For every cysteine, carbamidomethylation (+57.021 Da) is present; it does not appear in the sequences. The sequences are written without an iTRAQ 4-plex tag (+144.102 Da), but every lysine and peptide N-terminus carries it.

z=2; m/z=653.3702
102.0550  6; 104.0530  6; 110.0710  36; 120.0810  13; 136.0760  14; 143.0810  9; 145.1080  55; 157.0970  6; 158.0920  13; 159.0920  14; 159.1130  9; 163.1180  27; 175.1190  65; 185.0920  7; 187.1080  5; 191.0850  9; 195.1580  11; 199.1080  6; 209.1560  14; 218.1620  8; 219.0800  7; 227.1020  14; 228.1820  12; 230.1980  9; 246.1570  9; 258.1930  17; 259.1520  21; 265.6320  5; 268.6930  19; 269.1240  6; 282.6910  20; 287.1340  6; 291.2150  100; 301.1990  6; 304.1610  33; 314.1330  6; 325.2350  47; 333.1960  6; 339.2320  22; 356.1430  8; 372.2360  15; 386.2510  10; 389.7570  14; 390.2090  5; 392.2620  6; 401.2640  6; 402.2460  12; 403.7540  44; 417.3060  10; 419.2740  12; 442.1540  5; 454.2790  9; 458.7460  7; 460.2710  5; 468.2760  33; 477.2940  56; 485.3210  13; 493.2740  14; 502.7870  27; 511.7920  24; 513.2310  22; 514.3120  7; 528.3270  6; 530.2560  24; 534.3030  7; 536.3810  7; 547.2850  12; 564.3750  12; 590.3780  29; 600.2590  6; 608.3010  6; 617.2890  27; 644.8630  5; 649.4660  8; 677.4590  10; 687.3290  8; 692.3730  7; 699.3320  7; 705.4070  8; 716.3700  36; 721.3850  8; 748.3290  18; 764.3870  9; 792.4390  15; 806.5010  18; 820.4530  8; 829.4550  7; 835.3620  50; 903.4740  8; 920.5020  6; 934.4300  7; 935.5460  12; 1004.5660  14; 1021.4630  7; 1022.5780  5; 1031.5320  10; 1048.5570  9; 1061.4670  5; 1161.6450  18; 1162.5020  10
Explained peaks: {"291.2150": "y(1) +K", "477.2940": "y(2) +W", "590.3780": "y(3) +I", "705.4070": "y(4) +D", "792.4390": "y(5) +S", "920.5020": "y(6) +Q", "1048.5570": "y(7) +Q", "258.1930": "b(1) +L", "386.2510": "b(2) +Q", "514.3120": "b(3) +Q", "716.3700": "b(5) +SD", "829.4550": "b(6) +I", "460.2710": "y(2)-NH3", "903.4740": "y(6)-NH3", "1031.5320": "y(7)-NH3", "230.1980": "a(1)", "644.8630": "precursor-NH3++", "159.0920": "imm. W", "145.1080": "intact tag"}
Peptide call: LQQSDIWK [confident]
Mods: only the fixed ones
Intensity explained: 27%
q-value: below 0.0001
Source protein: Heparan sulfate 2-O-sulfotransferase 1 (Hs2st1, Q8R3H7)
Protein positions: 304-311
Protein's organism: Mus musculus
Order not shown by the fragments: none

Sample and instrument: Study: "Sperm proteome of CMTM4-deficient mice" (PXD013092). The biological material was derived from Mus musculus. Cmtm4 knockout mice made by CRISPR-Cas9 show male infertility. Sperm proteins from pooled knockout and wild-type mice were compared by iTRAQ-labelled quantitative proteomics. Conditions of this sample: material: sperm; itraq mix: Cmtm4 knockout and wild type. The peptides come from proteins digested with trypsin. Tandem mass spectra were obtained on Q Exactive.